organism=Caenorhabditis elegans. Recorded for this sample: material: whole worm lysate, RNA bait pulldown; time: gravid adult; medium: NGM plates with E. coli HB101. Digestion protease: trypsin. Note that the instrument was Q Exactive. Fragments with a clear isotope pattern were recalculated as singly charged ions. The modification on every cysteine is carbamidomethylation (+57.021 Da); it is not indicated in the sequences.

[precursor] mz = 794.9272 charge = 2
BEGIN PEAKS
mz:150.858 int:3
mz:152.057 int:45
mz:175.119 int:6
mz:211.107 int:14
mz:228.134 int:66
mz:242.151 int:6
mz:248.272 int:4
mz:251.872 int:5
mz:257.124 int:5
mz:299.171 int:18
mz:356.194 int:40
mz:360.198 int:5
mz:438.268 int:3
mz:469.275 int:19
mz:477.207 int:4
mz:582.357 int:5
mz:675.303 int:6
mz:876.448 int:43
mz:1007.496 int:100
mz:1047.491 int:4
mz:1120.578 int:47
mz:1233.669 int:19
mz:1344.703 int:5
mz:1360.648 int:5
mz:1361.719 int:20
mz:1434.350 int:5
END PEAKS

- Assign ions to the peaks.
  175.12 [y1], 360.20 [y3], 876.45 [y8], 1007.50 [y9], 1120.58 [y10], 1233.67 [y11], 1361.72 [y12], 228.13 [b2], 356.19 [b3], 469.28 [b4], 582.36 [b5], 1344.70 [y12-NH3], 211.11 [b2-NH3], 242.15 [int QL], 257.12 [int QQ]

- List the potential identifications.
  - VQQLIMSQTTVGQR | 0.99

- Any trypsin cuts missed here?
  No missed sites.

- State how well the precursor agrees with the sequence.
  Computed m/z 794.9274, giving -0.3 ppm error.

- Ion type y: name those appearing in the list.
  y1, y3, y8, y9, y10, y11 and y12.

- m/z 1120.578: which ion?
  That peak, m/z 1120.578, is y10: the last 10 residues (IMSQTTVGQR), charge 1+.